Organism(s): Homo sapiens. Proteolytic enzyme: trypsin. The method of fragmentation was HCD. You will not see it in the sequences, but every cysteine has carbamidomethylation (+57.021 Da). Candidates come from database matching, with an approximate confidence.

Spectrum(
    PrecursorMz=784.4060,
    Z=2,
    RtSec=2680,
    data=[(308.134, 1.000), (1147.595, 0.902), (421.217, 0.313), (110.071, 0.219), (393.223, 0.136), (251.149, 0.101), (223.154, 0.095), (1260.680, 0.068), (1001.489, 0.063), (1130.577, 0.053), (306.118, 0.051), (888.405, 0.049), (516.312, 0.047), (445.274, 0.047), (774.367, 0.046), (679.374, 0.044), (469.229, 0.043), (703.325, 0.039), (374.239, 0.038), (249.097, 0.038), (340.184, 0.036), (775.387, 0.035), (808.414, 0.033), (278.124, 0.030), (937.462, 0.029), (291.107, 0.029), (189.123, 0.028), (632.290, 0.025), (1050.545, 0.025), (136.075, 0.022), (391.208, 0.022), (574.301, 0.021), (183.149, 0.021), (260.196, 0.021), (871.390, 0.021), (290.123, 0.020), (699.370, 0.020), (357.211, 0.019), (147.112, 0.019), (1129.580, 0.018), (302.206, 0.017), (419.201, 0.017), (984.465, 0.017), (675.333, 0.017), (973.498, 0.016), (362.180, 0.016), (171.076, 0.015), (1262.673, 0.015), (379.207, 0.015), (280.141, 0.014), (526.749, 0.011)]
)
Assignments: 147.112 = y1 +K; 260.196 = y2 +L; 374.239 = y3 +N; 445.274 = y4 +A; 516.312 = y5 +A; 679.374 = y6 +Y; 808.414 = y7 +E; 937.462 = y8 +E; 469.229 = y8++; 1050.545 = y9 +L; 1147.595 = y10 +P; 574.301 = y10++; 1260.680 = y11 +I; 699.370 = y12++ +H; 171.076 = b1 +[Acetyl]-Q; 308.134 = b2 +H; 421.217 = b3 +I; 526.749 = b8++; 357.211 = y3-NH3; 1129.580 = y10-H2O; 1130.577 = y10-NH3; 290.123 = b2-H2O; 291.107 = b2-NH3; 280.141 = a2; 393.223 = a3; 223.154 = int(HI-CO); 251.149 = int(HI); 340.184 = int(PLE); 632.290 = int(PLEEY); 703.325 = int(PLEEYA); 110.071 = imm. H; 136.075 = imm. Y
Best match: [Acetyl]-QHIPLEEYAANLK [99%]
Modified residues: acetylation on the N-terminus
Elemental formula: C71H110N18O22
Precursor mass error: -4.3 ppm
Cleavages seen: 12 of 12
Species: Homo sapiens
Precursor neutral mass: 1566.797 Da